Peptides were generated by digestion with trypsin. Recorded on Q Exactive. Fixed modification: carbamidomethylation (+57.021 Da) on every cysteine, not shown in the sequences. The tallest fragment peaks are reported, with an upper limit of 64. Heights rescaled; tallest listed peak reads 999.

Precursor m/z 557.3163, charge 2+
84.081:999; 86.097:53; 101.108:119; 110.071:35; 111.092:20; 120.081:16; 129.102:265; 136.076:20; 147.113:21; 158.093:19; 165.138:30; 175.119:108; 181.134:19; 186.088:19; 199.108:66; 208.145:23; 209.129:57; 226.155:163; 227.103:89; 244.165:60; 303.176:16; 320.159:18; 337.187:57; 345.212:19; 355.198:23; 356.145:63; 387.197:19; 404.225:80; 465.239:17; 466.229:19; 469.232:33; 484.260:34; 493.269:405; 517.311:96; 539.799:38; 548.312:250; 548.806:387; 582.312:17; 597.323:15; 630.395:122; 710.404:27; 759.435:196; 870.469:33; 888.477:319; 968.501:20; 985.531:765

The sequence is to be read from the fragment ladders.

With m/z 557.3163 and charge 2+, the precursor has a neutral mass of 1112.618 Da.

The y ladder begins at 19.018 (water plus a proton) and is read from the C-terminus:
y1 175.119: +156.101 = R
y2 303.176: +128.057 = Q
y3 404.225: +101.049 = T
y4 517.311: +113.086 = L/I
y5 630.395: +113.084 = L/I
y6 759.435: +129.040 = E
y7 888.477: +129.042 = E
y8 985.531: +97.054 = P
MH+ minus the last y ion: 128.09 = K

b ladder as read from the N-terminus, with a proton (1.007) as the base:
b2 226.155: +225.148 = possibly K + P (order not shown)
b3 355.198: +129.043 = E
b5 597.323: +242.125 = possibly E + L/I, or K + N (order not shown)
b6 710.404: +113.081 = L/I
Taking water and the last b ion from MH+ leaves 385.21 = unidentified residues

Record: peptide KPEELLTQR, matched; mass 1112.619 Da, calculated. Caveat: nothing in these steps tells L from I.

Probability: 0.99
Peak annotations: 84.08 (K-NH3 immonium); 86.10 (L/I immonium); 101.11 (a1); 158.09 (y1-NH3); 175.12 (y1); 199.11 (internal-PE-CO); 208.15 (b2-H2O); 209.13 (b2-NH3); 226.16 (b2); 227.10 (internal-PE); 303.18 (y2); 337.19 (b3-H2O); 355.20 (b3); 356.15 (internal-PEE); 387.20 (y3-NH3); 404.23 (y3); 466.23 (b4-H2O); 469.23 (internal-PEEL); 484.26 (y8-H2O++); 493.27 (y8++); 517.31 (y4); 548.31 (precursor-H2O++); 548.81 (precursor-NH3++); 582.31 (internal-PEELL); 597.32 (b5); 630.40 (y5); 710.40 (b6); 759.44 (y6); 870.47 (y7-H2O); 888.48 (y7); 968.50 (y8-NH3); 985.53 (y8)